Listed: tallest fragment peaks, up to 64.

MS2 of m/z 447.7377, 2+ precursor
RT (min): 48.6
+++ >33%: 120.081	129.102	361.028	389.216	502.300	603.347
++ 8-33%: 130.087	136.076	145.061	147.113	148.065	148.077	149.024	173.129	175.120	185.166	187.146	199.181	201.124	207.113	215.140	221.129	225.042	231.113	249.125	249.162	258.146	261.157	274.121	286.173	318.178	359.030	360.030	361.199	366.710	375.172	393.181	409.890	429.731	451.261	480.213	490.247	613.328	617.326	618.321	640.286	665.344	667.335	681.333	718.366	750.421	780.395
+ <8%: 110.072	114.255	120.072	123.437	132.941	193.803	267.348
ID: GSFTLAGNK, confident, 99%
Mods: none
Calculated monoisotopic mass: 893.4607 Da
Intensity explained: 49%
Bond coverage: 7 of 8
Taxon: Caenorhabditis elegans
Measured neutral mass: 893.461 Da
Residues the ladder does not order: G1-S2
Annotation: 120.081: Imm-F, 129.102: y_1-H2O, 130.087: y_1-NH3, 145.061: b_2, 147.113: y_1, 187.146: int. TL-CO, 215.140: int. TL, 221.129: int. FT-CO, 231.113: int. FT-H2O, 249.125: int. FT, 261.157: y_2, 274.121: b_3-H2O, 318.178: y_3, 366.710: y_7-H2O(2+), 375.172: b_4-H2O, 389.216: y_4, 393.181: b_4, 502.300: y_5, 603.347: y_6, 750.421: y_7

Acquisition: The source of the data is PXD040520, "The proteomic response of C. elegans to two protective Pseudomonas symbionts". The sample derives from Caenorhabditis elegans. The protein sample was treated with trypsin for digestion. Tandem mass spectra were obtained on Orbitrap Fusion Lumos by means of HCD fragmentation.